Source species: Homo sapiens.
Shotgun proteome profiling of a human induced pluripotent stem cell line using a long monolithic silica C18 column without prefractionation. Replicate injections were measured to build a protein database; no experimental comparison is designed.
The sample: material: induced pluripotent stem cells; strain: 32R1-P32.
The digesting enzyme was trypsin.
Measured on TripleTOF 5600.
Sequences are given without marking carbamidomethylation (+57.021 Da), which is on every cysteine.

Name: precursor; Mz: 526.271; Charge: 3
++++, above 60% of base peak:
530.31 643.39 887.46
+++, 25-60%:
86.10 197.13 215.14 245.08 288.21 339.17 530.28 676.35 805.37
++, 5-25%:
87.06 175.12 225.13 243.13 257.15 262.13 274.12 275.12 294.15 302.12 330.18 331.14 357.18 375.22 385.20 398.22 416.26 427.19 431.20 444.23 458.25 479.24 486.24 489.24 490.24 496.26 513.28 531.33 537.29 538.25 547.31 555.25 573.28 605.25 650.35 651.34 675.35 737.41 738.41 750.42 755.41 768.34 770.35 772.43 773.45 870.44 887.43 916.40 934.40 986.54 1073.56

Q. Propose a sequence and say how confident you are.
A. {"ELNFSVDEINQIR": "99%"}

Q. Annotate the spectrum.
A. 175.12 (y1), 288.21 (y2), 416.26 (y3), 530.31 (y4), 643.39 (y5), 772.43 (y6), 887.46 (y7), 444.23 (y7^2+), 986.54 (y8), 1073.56 (y9), 537.29 (y9^2+), 357.18 (b3), 805.37 (b7), 934.40 (b8), 513.28 (y4-NH3), 257.15 (y4-NH3^2+), 755.41 (y6-NH3), 870.44 (y7-NH3), 225.13 (b2-H2O), 339.17 (b3-H2O), 486.24 (b4-H2O), 573.28 (b5-H2O), 916.40 (b8-H2O), 215.14 (a2), 245.08 (int(DE)), 86.10 (L/I immonium), 87.06 (N immonium)

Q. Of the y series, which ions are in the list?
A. y1, y2, y3, y4, y5, y6, y7, y8 and y9.

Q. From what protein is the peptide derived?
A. Ankyrin-3 (ANK3, Q12955), residues 4111 to 4123.